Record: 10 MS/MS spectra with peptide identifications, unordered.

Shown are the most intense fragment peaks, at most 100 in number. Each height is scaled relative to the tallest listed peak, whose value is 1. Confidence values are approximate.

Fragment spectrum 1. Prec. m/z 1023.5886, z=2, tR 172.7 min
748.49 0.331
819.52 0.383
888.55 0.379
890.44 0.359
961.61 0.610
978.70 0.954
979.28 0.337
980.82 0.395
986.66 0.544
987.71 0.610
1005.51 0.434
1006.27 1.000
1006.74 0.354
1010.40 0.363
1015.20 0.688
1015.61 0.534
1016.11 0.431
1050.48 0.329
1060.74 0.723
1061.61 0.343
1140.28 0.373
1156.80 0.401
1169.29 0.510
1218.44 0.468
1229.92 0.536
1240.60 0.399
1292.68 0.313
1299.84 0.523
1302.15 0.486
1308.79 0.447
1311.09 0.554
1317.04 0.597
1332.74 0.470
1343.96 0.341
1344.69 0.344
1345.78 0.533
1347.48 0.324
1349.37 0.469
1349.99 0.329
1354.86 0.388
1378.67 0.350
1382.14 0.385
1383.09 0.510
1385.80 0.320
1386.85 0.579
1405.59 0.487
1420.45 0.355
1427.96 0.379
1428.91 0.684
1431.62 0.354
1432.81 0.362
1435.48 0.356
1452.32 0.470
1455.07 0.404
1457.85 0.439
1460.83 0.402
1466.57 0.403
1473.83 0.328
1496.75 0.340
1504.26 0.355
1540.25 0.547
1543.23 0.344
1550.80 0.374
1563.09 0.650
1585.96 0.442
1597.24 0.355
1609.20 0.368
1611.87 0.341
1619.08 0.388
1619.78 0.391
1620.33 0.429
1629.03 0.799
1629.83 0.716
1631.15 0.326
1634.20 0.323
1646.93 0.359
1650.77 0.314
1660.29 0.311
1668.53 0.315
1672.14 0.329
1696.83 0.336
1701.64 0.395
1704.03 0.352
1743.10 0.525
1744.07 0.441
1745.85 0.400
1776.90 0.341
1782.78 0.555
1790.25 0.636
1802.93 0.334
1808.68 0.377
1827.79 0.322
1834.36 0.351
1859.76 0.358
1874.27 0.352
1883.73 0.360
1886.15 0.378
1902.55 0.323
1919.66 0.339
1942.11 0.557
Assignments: 986.66 [y8], 1156.80 [y10], 1427.96 [y13], 1629.03 [y15], 748.49 [b4], 819.52 [b5], 890.44 [b6], 961.61 [b7], 1060.74 [b8], 1061.61 [b8 iso1]
First choice: [iTRAQ8plex]-LNSEAAAVVLQLMNIR, 90%
Calculated mass: 2045.1610 Da; Error: +0.8 ppm; Protein: Insulin receptor substrate 1 (Irs1, P35569); Measured neutral mass: 2045.163 Da; Residues whose order the peaks leave open: N2-S3, V9-R16

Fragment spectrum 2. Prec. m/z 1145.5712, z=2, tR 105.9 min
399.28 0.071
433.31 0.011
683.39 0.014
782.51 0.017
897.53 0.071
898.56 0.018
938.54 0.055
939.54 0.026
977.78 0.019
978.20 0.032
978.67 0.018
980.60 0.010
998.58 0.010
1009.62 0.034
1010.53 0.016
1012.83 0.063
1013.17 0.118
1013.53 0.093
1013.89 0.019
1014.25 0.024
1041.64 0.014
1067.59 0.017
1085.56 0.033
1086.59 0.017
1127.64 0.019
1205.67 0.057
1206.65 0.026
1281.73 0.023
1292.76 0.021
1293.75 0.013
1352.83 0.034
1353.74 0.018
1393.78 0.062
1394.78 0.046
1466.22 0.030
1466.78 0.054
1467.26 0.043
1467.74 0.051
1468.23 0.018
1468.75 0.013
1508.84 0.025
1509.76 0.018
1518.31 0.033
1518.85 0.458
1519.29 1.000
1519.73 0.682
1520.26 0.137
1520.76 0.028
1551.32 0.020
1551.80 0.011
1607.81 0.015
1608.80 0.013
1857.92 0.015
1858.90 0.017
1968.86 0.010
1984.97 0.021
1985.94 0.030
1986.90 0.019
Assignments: 938.54 [y8], 1009.62 [y9], 1205.67 [y11], 1292.76 [y12], 1393.78 [y13], 1508.84 [y14], 433.31 [b1], 782.51 [b4], 897.53 [b5], 998.58 [b6], 1085.56 [b7], 1281.73 [b9], 1352.83 [b10], 1984.97 [b16], 980.60 [b6-18], 1067.59 [b7-18], 898.56 [b5 iso1], 939.54 [y8 iso1], 1010.53 [y9 iso1], 1086.59 [b7 iso1], 1206.65 [y11 iso1], 1293.75 [y12 iso1], 1353.74 [b10 iso1], 1394.78 [y13 iso1], 1509.76 [y14 iso1], 1985.94 [b16 iso1]
First choice: [iTRAQ8plex]-QSYVDTSPVAPVSYADMR, 90%
Calculated mass: 2289.1254 Da; Error: +1.1 ppm; Protein: Insulin receptor substrate 1 (Irs1, P35569); Measured neutral mass: 2289.128 Da; Residues whose order the peaks leave open: S2-V4, P8-V9, P11-D16, M17-R18

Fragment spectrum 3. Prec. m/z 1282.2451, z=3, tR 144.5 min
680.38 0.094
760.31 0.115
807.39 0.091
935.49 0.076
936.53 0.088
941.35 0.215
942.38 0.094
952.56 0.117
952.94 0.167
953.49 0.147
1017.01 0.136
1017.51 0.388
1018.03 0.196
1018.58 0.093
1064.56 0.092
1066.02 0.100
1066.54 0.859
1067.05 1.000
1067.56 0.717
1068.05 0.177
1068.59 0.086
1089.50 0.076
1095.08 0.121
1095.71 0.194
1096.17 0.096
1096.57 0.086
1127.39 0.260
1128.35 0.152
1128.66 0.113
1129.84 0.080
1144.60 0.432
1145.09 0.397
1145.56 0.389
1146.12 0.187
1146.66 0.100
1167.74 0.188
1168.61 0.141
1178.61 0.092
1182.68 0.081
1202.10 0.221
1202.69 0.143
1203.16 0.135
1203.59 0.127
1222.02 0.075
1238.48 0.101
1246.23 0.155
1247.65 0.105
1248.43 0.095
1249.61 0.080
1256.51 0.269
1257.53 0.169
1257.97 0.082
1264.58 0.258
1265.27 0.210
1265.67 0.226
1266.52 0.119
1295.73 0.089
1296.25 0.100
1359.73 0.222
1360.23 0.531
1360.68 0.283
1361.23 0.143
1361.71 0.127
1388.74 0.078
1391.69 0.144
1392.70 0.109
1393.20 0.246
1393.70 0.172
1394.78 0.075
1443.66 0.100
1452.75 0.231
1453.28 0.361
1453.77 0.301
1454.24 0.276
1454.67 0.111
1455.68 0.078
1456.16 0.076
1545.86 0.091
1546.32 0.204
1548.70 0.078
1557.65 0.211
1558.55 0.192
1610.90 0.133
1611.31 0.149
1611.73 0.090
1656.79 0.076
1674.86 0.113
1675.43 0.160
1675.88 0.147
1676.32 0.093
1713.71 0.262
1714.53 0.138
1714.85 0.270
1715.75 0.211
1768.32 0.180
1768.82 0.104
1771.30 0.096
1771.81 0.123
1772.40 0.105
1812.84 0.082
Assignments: 941.35 [y8], 1127.39 [y10], 1256.51 [y11], 1557.65 [y14], 1656.79 [y15], 1713.71 [y16], 1812.84 [y17], 680.38 [b3], 935.49 [b6], 1064.56 [b7], 952.56 [b11^2+], 1017.01 [b12^2+], 1066.54 [b13^2+], 1095.08 [b14^2+], 1144.60 [b15^2+], 1202.10 [b16^2+], 1359.73 [b19^2+], 1452.75 [b21^2+], 1545.86 [b23^2+], 1674.86 [b25^2+], 1238.48 [y11-18], 942.38 [y8 iso1], 1128.35 [y10 iso1], 1257.53 [y11 iso1], 1558.55 [y14 iso1], 1714.53 [y16 iso1]
First choice: [iTRAQ8plex]-EDMAALEK[iTRAQ8plex]DYEEVGVDSVEGEGEEEGEEY, 99%
Calculated mass: 3843.7142 Da; Error: -0.2 ppm; Measured neutral mass: 3843.713 Da; Residues whose order the peaks leave open: E1-M3, A4-L6, K8-E11, S17-V18, G20-E21, G22-E23, G26-Y29

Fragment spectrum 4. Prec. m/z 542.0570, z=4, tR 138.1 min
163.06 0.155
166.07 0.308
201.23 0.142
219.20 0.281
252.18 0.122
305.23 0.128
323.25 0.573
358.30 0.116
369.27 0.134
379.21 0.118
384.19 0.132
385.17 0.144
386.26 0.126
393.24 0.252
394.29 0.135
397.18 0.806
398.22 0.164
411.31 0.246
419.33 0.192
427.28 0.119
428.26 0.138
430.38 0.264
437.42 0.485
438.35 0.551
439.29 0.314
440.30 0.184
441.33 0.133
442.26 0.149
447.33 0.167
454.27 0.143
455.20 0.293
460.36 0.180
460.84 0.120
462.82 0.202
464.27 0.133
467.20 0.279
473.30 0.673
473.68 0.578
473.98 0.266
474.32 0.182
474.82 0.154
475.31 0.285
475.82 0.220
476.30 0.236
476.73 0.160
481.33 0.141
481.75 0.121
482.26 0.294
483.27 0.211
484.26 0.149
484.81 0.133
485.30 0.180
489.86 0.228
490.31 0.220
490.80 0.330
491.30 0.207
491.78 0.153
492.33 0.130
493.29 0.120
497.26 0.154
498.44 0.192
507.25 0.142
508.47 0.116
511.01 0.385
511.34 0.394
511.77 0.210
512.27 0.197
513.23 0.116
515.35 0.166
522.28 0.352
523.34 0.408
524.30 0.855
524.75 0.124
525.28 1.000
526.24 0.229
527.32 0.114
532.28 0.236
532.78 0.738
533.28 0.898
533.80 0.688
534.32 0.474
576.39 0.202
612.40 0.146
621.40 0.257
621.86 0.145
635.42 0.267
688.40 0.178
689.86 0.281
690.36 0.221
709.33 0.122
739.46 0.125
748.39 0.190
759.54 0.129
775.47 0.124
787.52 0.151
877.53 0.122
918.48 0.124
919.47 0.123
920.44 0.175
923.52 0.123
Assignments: 393.24 [y3], 522.28 [y4], 635.42 [y5], 748.39 [y6], 877.53 [y7], 621.40 [y11^2+], 689.86 [y12^2+], 739.46 [y13^2+], 447.33 [b2], 688.40 [b5], 787.52 [b6], 576.39 [b10^2+], 473.30 [b12^3+], 419.33 [a2]
First choice: [iTRAQ8plex]-AAVAAVHGAVHELLEFAR, 99%
Calculated mass: 2164.2060 Da; Error: -3.3 ppm; Protein: Breast cancer anti-estrogen resistance protein 1 (Bcar1, Q61140); Measured neutral mass: 2164.199 Da; Residues whose order the peaks leave open: A1-A2, V3-A5, G8-V10, F16-R18

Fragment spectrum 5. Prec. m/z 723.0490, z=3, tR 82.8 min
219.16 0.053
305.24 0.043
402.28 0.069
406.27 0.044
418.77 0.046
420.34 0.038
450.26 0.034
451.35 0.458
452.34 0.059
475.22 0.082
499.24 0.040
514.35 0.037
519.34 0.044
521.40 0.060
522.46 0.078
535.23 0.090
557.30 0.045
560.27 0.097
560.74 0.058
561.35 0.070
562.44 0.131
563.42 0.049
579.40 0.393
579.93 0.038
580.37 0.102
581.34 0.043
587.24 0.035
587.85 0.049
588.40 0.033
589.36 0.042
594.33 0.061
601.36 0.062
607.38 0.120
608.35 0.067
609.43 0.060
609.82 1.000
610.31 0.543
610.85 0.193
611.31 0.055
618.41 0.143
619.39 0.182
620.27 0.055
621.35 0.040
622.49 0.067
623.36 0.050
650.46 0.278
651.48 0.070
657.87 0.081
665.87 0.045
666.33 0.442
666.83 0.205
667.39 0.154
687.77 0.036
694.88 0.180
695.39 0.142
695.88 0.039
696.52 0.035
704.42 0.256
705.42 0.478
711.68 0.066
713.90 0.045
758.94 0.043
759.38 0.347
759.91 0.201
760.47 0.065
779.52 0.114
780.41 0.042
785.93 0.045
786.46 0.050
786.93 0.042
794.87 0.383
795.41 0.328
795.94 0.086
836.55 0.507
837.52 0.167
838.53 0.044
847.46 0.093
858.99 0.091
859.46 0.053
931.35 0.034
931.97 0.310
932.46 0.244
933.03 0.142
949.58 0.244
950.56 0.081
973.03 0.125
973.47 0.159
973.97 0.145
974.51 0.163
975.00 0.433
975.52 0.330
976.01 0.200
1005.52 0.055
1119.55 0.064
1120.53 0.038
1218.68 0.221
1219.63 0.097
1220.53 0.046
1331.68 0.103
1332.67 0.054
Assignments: 451.35 [y1], 579.40 [y2], 650.46 [y3], 779.52 [y4], 836.55 [y5], 418.77 [y5^2+], 949.58 [y6], 420.34 [b1], 535.23 [b2], 847.46 [b5], 1005.52 [b7], 1119.55 [b8], 560.27 [b8^2+], 1218.68 [b9], 609.82 [b9^2+], 1331.68 [b10], 666.33 [b10^2+], 694.88 [b11^2+], 759.38 [b12^2+], 794.87 [b13^2+], 858.99 [b14^2+], 562.44 [y2-17], 785.93 [b13-18^2+], 452.34 [y1 iso1], 563.42 [y2-17 iso1], 651.48 [y3 iso1], 780.41 [y4 iso1], 837.52 [y5 iso1], 950.56 [y6 iso1], 1120.53 [b8 iso1], 1219.63 [b9 iso1], 1332.67 [b10 iso1]
First choice: [iTRAQ8plex]-DDPSQSANVLGEAQK[iTRAQ8plex], 99%
Calculated mass: 2166.1378 Da; Error: -5.8 ppm; Protein: Immunoglobulin G-binding protein A (spa, P38507); Measured neutral mass: 2166.125 Da; Residues whose order the peaks leave open: P3-Q5, S6-A7

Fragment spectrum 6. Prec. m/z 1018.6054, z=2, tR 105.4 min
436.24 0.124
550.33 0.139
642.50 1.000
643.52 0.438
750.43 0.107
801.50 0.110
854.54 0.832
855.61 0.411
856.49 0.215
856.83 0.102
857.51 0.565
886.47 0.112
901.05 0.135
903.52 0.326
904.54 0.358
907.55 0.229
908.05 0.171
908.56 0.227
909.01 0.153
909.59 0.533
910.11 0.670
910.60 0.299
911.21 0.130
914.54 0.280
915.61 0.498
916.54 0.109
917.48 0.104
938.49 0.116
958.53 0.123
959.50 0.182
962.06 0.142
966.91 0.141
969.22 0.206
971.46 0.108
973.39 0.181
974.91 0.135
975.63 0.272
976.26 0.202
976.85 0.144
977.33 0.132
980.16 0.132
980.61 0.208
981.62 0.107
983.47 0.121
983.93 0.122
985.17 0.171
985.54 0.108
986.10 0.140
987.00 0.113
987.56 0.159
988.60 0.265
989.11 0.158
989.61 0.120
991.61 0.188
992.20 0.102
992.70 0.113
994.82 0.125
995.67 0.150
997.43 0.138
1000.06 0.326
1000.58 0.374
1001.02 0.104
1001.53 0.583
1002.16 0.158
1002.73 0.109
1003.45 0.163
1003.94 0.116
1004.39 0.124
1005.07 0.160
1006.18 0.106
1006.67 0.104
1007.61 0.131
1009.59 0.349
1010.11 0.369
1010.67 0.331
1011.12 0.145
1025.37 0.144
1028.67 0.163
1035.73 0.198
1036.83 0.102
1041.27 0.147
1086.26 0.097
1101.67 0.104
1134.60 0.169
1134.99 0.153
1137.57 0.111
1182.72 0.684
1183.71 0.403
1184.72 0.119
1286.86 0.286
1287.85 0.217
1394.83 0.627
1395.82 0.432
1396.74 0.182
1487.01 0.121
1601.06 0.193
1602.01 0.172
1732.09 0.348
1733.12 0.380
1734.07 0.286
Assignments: 642.50 [y5], 854.54 [y7], 1286.86 [y8], 1487.01 [y10], 1601.06 [y11], 436.24 [b1], 550.33 [b2], 750.43 [b4], 1182.72 [b5], 1394.83 [b7], 1009.59 [parent-18^2+], 643.52 [y5 iso1], 855.61 [y7 iso1], 1183.71 [b5 iso1], 1287.85 [y8 iso1], 1395.82 [b7 iso1], 1602.01 [y11 iso1]
First choice: [iTRAQ8plex]-MNSIK[iTRAQ8plex]PDLIQLR, 90%
Calculated mass: 2035.2073 Da; Error: -5.4 ppm; Measured neutral mass: 2035.196 Da; Residues whose order the peaks leave open: S3-I4, P6-D7, L8-R12

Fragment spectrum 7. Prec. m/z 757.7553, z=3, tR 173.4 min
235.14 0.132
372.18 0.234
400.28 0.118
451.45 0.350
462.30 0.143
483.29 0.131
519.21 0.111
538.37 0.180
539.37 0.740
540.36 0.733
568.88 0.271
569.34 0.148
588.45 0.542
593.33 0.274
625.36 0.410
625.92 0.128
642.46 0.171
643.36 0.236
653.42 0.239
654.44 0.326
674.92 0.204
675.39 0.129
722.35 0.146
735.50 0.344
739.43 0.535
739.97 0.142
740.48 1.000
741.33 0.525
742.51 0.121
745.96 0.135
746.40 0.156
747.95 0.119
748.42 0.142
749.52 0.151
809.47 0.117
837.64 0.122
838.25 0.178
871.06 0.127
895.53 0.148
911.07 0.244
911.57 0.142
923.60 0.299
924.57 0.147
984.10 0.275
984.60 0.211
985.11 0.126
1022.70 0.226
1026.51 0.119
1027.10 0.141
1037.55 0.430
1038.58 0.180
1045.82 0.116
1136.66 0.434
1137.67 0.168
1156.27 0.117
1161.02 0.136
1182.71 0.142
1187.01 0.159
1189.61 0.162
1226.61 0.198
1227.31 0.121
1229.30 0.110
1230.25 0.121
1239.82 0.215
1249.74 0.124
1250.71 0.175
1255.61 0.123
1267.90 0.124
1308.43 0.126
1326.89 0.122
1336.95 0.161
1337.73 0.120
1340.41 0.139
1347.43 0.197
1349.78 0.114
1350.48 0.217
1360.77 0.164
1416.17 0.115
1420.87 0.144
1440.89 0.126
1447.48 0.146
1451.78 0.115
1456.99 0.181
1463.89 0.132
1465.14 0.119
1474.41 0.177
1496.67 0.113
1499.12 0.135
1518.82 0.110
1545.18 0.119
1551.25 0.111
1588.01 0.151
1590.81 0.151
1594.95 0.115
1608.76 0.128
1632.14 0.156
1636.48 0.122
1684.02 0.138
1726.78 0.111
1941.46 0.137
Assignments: 451.45 [y1], 588.45 [y2], 735.50 [y3], 923.60 [y5], 1022.70 [y6], 1349.78 [y9], 809.47 [b7], 1037.55 [b9], 519.21 [b9^2+], 1136.66 [b10], 568.88 [b10^2+], 1249.74 [b11], 625.36 [b11^2+], 674.92 [b12^2+], 1684.02 [b15], 911.07 [b16^2+], 924.57 [y5 iso1], 1038.58 [b9 iso1], 1137.67 [b10 iso1]
First choice: [Acetyl]-ARPLEEALDVIVSTFHK[iTRAQ8plex], 99%
Calculated mass: 2270.2577 Da; Error: -6.0 ppm; Protein: Protein S100-A4 (S100a4, P07091); Measured neutral mass: 2270.244 Da; Residues whose order the peaks leave open: A1-A7, S13-T14

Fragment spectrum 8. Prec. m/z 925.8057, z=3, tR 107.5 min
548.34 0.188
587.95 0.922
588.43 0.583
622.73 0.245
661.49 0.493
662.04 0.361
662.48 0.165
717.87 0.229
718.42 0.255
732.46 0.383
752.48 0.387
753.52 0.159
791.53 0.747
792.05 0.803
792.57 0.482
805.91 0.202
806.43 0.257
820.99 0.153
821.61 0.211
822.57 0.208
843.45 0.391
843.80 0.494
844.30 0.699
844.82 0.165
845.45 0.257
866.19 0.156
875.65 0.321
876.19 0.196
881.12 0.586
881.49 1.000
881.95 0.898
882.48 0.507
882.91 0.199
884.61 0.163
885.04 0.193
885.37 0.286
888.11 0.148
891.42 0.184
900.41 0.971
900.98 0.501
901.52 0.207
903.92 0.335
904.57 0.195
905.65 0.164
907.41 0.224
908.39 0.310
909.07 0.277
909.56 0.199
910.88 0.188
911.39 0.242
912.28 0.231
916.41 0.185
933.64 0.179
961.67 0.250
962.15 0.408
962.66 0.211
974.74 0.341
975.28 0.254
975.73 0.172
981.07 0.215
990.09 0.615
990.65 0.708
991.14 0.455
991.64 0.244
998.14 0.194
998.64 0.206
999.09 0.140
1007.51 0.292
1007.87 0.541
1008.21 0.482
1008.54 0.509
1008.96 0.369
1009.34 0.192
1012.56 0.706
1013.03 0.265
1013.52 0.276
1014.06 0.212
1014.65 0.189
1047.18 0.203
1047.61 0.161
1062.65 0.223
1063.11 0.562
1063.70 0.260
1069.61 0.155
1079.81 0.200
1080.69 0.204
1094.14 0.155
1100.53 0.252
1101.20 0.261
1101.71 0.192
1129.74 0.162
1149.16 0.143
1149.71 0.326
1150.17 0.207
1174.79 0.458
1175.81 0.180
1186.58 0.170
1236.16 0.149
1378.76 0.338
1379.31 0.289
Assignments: 588.43 [y2], 732.46 [y4], 974.74 [y6], 1186.58 [y18^2+], 791.53 [y18^3+], 752.48 [b4], 1012.56 [b6 or y15^2+], 1069.61 [y16^2+ or y7-18], 753.52 [b4 iso1]
First choice: [iTRAQ8plex]-VAYNPYPEDYGDIEIGSHK[iTRAQ8plex], 90%
Calculated mass: 2774.4013 Da; Error: -2.2 ppm; Protein: Insulin receptor substrate 2 (Irs2, P81122); Measured neutral mass: 2774.395 Da; Residues whose order the peaks leave open: A2-N4, P5-I13, E14-I15, G16-S17, H18-K19

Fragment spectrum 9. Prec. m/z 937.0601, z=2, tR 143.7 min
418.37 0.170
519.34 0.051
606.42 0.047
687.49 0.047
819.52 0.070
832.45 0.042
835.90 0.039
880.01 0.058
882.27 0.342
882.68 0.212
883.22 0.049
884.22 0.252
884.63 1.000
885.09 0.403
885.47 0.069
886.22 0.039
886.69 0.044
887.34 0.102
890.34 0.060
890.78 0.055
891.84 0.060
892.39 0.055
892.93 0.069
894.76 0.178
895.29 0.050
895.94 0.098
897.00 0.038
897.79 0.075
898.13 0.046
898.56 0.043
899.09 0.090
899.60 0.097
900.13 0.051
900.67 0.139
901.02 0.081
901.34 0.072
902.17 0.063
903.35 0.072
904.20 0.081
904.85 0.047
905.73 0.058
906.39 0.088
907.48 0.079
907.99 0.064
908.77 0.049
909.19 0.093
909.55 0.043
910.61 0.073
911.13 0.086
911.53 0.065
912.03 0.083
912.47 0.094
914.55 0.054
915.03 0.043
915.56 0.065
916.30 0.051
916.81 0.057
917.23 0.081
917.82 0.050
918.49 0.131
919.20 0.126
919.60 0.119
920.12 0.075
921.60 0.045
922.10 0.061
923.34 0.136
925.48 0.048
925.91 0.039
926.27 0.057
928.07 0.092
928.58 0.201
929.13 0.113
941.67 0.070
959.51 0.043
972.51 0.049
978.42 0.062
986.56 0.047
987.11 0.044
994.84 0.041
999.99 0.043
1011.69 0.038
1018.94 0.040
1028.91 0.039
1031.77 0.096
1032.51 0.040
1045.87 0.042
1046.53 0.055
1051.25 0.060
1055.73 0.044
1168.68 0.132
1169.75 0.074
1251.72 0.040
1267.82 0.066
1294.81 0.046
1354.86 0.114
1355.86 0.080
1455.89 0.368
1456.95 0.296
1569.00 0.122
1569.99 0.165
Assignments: 941.67 [y8], 1168.68 [y10], 1267.82 [y11], 1354.86 [y12], 1455.89 [y13], 418.37 [b1], 519.34 [b2], 606.42 [b3], 819.52 [b5], 1046.53 [b7], 687.49 [b4-18], 914.55 [b6-18], 915.56 [b6-17], 1569.00 [b12-17], 928.07 [parent-18^2+], 1169.75 [y10 iso1], 1355.86 [y12 iso1], 1456.95 [y13 iso1]
First choice: [iTRAQ8plex]-ITSVNINQALNLLR, 90%
Calculated mass: 1872.1099 Da; Error: -2.3 ppm; Protein: Kinetochore-associated protein 1 (Kntc1, Q8C3Y4); Measured neutral mass: 1872.106 Da; Residues whose order the peaks leave open: Q8-R14

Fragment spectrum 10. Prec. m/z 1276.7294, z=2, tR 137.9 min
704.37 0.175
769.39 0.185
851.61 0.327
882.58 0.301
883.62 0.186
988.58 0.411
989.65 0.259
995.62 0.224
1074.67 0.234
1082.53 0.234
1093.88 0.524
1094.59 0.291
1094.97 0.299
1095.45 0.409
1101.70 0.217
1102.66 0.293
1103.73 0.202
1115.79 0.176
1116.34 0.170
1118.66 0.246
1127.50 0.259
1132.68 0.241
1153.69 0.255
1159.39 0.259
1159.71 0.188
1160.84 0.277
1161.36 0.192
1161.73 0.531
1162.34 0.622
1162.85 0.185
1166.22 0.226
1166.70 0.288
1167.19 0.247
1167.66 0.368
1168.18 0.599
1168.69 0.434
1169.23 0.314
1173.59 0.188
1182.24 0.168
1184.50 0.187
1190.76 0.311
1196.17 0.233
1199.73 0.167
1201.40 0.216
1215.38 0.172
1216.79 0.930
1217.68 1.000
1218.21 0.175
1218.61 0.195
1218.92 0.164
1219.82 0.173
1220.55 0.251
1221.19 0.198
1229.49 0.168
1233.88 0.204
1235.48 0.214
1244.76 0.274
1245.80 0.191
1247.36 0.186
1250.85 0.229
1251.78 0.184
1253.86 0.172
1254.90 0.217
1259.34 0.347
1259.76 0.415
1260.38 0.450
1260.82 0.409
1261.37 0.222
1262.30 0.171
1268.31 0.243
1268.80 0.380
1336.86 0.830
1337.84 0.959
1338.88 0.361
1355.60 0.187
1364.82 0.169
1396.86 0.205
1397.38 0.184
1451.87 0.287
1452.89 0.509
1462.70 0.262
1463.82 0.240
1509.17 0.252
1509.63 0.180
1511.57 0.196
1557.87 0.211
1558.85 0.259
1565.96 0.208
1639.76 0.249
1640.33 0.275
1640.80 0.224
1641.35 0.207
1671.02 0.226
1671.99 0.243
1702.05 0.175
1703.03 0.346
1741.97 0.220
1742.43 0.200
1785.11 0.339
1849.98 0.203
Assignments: 769.39 [y4], 882.58 [y5], 995.62 [y6], 1132.68 [y7], 1336.86 [y9], 1451.87 [y10], 1702.05 [y12], 704.37 [b4], 851.61 [b5], 988.58 [b6], 1101.70 [b7], 1216.79 [b8], 1557.87 [b11], 1671.02 [b12], 1199.73 [b8-17], 883.62 [y5 iso1], 989.65 [b6 iso1], 1671.99 [b12 iso1]
First choice: [iTRAQ8plex]-TGQLFHIDFGHILGNFK[iTRAQ8plex], 90%
Calculated mass: 2551.4161 Da; Error: +11.0 ppm; Protein: Phosphatidylinositol 4,5-bisphosphate 3-kinase catalytic subunit beta isoform (Pik3cb, Q8BTI9); Measured neutral mass: 2551.444 Da; Residues whose order the peaks leave open: T1-L4, F9-G10, G14-K17

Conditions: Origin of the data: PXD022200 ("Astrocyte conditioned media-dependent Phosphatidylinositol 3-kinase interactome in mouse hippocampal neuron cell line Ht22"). The sample is from Mus musculus. The study asks which proteins bind neuronal PI3K in response to astrocyte-secreted signals. Experimental condition: strain: Ht22; material: cells; extract: PI3K p85 immunoprecipitate; mixed channels: astrocyte conditioned media x3, cell-free media x3, blocking-peptide negative control. The enzyme used for digestion was trypsin. Spectra were recorded on Orbitrap Fusion using CID fragmentation. MS2 resolution: low (0.5 m/z tolerance).